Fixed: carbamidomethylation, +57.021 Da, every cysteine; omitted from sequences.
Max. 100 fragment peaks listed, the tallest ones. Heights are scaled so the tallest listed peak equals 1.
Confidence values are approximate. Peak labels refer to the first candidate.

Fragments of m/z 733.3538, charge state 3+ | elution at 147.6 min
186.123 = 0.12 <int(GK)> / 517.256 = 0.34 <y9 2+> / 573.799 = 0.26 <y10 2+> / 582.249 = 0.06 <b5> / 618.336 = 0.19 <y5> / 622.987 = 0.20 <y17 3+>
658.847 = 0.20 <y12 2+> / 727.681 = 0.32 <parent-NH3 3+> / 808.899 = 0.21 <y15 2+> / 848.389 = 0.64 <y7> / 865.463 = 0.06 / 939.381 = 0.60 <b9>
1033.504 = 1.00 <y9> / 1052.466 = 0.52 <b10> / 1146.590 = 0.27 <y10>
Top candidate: N[Deamidated]TDHLNADGIIGKDDTWGVR, probability 0.85
Precursor error: -0.2 ppm
Intensity explained: 99%
Cleavages seen: 8 of 19
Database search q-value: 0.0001
Protein: Outer membrane protein H1 (oprH, Q88NM2)
Protein positions: 49-68
Taxon: Pseudomonas putida
Observed mass: 2197.040 Da

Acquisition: The sample under study is from Pseudomonas putida KT2440. Sample conditions: strain: PaW85 (KT2440 isogenic); material: whole cells; genotype: wild type; medium: M9 glucose + casamino acids; time: mid-log phase. Protease: trypsin. MS/MS acquired on LTQ Orbitrap XL.